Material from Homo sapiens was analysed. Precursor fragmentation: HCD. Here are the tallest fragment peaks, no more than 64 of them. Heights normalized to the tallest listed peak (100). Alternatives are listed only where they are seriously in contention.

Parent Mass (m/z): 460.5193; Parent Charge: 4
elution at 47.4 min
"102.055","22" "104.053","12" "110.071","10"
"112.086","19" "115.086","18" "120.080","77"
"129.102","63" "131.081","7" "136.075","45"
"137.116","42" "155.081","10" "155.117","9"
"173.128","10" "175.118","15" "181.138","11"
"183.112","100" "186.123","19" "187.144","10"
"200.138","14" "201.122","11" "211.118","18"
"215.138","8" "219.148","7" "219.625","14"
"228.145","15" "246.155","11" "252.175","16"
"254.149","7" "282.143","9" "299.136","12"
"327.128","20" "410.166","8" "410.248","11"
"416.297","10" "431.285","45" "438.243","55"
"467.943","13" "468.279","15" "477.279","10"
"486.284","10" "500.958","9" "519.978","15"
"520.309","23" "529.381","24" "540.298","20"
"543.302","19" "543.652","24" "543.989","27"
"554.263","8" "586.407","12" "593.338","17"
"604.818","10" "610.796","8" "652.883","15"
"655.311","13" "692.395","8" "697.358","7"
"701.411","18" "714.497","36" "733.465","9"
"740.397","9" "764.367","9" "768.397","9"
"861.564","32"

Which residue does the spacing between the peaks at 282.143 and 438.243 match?
The step is 156.100; arginine (R) has residue mass 156.101 and matches it.

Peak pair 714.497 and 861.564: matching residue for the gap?
Taking the difference yields 147.067, in agreement with phenylalanine (F), residue mass 147.068.

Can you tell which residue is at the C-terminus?
Residue: lysine (K).

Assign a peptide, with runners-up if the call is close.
{"[Gln->pyro-Glu]-QVARPGGDTIFGKIIRK": "99%"}

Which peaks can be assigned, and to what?
a2: 183.11
imm F: 120.08
y1-18: 129.10
b4: 438.24
y7^2+: 431.29
y6: 714.50
y7: 861.56
y15^3+ M+1: 543.99
y4: 529.38
y15^3+: 543.65
y14^3+ M+1: 520.31
int. PGGD: 327.13
int. GK: 186.12
imm R-17: 112.09
y13^2+: 701.41
y12^2+: 652.88
y14^3+: 519.98
int. AR: 228.15
y13^3+ M+1: 468.28
y3-17^2+: 200.14
b4^2+: 219.63
y13^3+: 467.94
a4: 410.25
y3: 416.30
int. PG: 155.08
int. TI-28: 187.14
b8: 764.37
b3: 282.14
int. TI: 215.14
a3: 254.15